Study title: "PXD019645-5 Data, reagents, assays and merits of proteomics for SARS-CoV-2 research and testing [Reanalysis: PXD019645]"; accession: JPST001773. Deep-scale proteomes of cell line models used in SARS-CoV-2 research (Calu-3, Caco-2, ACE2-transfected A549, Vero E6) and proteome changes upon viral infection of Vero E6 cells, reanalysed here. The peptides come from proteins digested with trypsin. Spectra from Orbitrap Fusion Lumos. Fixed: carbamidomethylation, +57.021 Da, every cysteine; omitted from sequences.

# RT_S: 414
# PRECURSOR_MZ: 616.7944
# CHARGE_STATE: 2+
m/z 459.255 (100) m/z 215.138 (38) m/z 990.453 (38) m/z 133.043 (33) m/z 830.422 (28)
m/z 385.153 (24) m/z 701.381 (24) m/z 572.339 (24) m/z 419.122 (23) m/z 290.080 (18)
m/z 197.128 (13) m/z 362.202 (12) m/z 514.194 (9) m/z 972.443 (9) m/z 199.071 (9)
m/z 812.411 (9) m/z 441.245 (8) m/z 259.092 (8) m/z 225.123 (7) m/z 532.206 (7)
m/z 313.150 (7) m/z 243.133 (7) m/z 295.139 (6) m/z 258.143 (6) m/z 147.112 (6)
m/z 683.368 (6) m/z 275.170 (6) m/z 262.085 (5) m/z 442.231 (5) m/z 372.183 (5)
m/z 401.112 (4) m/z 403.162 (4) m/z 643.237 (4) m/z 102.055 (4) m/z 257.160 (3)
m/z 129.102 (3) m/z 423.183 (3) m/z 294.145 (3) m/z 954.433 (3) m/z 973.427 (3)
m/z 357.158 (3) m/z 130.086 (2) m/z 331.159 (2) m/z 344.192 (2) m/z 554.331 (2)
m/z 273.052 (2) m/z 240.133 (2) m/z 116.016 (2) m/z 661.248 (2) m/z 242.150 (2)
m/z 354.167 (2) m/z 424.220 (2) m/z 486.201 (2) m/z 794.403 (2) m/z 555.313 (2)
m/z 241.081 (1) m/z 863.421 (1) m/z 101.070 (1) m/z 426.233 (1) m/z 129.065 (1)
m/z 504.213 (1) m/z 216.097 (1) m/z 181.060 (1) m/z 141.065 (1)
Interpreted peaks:
mz,ion
147.112,y1 +K
275.170,y2 +Q
362.202,y3 +S
459.255,y4 +P
572.339,y5 +L
701.381,y6 +E
830.422,y7 +E
990.453,y8 +C
243.133,b2 +EL
403.162,b3 +C
532.206,b4 +E
661.248,b5 +E
129.102,y1-H2O
130.086,y1-NH3
257.160,y2-H2O
258.143,y2-NH3
344.192,y3-H2O
441.245,y4-H2O
442.231,y4-NH3
554.331,y5-H2O
555.313,y5-NH3
683.368,y6-H2O
812.411,y7-H2O
972.443,y8-H2O
973.427,y8-NH3
225.123,b2-H2O
385.153,b3-H2O
514.194,b4-H2O
643.237,b5-H2O
102.055,a1
215.138,a2
504.213,a4
216.097,int. SQ
241.081,int. EE-H2O
259.092,int. EE
262.085,int. CE-CO
290.080,int. CE
295.139,int. PSQ-H2O
313.150,int. PSQ
401.112,int. CEE-H2O
419.122,int. CEE
426.233,int. LPSQ
101.070,Q immonium
133.043,C(cam) immonium
Rank 1: ELCEELPSQK (0.99)
Mods: only the fixed ones
Bond coverage: 8 of 9
Neutral mass: 1231.574 Da
Residues whose order the peaks leave open: E1-L2